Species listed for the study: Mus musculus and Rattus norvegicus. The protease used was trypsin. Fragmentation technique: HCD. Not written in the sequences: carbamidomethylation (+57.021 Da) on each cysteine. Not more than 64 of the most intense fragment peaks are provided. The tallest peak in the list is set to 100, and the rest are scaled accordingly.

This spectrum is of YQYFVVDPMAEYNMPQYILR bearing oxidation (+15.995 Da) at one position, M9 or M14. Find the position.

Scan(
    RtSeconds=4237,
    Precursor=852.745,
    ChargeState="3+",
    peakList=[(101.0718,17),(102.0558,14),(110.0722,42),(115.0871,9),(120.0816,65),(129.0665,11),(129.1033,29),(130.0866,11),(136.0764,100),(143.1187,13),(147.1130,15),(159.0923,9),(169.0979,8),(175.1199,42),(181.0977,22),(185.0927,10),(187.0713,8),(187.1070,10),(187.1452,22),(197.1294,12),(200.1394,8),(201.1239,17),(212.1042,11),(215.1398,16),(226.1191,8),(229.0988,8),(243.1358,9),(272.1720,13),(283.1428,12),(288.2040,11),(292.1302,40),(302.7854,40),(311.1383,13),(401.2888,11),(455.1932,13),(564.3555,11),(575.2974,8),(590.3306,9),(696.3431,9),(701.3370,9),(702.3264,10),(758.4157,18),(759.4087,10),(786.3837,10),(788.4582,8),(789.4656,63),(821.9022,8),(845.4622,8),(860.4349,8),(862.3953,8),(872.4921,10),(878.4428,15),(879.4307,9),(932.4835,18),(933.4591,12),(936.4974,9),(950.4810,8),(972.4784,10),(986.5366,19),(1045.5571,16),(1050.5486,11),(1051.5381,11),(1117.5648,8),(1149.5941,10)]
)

The modification must be on M14, not on M9, to fit y7 at 936.4974 and y8 at 1050.5486. The site is M14, that is, YQYFVVDPMAEYNM[Oxidation]PQYILR.

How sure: probable
Marked peaks: 175.1199 (y1); 288.2040 (y2); 401.2888 (y3); 564.3555 (y4); 789.4656 (y6); 936.4974 (y7); 1050.5486 (y8); 292.1302 (b2); 455.1932 (b3); 701.3370 (b5); 101.0718 (immonium Q); 102.0558 (immonium E); 120.0816 (immonium F); 136.0764 (immonium Y)